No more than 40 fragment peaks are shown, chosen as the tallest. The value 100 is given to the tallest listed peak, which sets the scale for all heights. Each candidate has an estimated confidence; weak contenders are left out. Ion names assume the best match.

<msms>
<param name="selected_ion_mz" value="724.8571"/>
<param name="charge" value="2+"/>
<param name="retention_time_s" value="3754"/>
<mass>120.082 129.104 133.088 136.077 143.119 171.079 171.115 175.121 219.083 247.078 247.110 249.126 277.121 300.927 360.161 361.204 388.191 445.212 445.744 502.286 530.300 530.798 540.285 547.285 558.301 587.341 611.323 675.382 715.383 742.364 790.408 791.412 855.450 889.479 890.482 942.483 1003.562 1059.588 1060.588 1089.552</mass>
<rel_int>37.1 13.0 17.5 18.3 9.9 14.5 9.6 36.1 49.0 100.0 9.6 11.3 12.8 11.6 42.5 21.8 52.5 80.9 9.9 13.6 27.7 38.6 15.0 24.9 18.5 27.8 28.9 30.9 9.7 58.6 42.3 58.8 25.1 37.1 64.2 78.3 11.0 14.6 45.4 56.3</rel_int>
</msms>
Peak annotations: 175.12 is y1 +R; 540.29 is y4 +TTY; 611.32 is y5 +A; 742.36 is y6 +M; 855.45 is y7 +I; 942.48 is y8 +S; 1089.55 is y9 +F; 247.08 is b2 +DM; 360.16 is b3 +L; 219.08 is a2; 120.08 is F immonium; 136.08 is Y immonium
Best match: DMLFSIMATTYR
Estimated probability: 0.99
Formula: C64H101N15O19S2 | Theoretical neutral mass: 1447.6840 Da | Error: +10.8 ppm | Intensity explained: 42% | Bond coverage: 8 of 11 | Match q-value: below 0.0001 | Residues the ladder does not order: D1-M2, T9-Y11

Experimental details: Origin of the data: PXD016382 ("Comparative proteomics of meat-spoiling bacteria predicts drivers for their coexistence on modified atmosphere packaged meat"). Enzyme used for proteolysis: trypsin. Acquired on Q Exactive HF-X with HCD.